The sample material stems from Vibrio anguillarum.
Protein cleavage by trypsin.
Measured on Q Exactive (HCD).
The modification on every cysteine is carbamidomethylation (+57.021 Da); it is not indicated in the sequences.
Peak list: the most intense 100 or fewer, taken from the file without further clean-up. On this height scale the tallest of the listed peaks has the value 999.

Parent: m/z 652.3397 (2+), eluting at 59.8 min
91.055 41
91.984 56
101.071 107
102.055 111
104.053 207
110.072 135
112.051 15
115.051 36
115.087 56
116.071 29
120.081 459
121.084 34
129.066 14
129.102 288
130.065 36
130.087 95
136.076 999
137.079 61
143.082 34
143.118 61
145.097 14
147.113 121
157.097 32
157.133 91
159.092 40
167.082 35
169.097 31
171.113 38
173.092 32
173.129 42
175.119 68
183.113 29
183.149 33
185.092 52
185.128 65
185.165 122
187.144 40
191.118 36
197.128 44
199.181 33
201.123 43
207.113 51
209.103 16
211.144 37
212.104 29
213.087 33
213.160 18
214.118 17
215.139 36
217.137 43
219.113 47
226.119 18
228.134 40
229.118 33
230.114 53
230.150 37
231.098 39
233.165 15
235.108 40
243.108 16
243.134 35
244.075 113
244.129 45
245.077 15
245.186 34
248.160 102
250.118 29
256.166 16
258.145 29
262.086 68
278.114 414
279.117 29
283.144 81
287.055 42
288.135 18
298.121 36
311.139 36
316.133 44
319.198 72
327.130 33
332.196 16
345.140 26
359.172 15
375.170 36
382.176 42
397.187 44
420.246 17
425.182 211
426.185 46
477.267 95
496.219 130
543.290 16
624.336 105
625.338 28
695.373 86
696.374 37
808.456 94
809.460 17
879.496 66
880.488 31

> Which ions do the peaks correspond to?
115.051 (b1+); 120.081 (imm F); 121.084 (imm F 13C); 129.102 (y1-H2O+); 130.087 (y1-NH3+); 136.076 (imm Y); 137.079 (imm Y 13C); 145.097 (int. TA-CO); 147.113 (y1+); 157.133 (int. AL-CO); 173.092 (int. TA); 185.128 (int. AL); 191.118 (int. FA-CO); 212.104 (int. GTA-H2O); 219.113 (int. FA); 230.114 (int. GTA); 230.150 (y2-H2O+); 248.160 (y2+); 250.118 (a2+); 256.166 (int. ALA); 278.114 (b2+); 279.117 (b2+ 13C); 283.144 (int. YF-CO); 311.139 (int. YF); 319.198 (y3+); 332.196 (int. FAL); 382.176 (int. YFA); 397.187 (a3+); 420.246 (y4+); 425.182 (b3+); 426.185 (b3+ 13C); 477.267 (y5+); 496.219 (b4+); 624.336 (y6+); 625.338 (y6+ 13C); 695.373 (y7+); 696.374 (y7+ 13C); 808.456 (y8+); 809.460 (y8+ 13C); 879.496 (y9+)

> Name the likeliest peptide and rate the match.
[Carbamyl]-AYFALAFGTATK
Conf.: probable, 90%
Competing matches: none in contention

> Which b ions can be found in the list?
b1, b2, b3 and b4.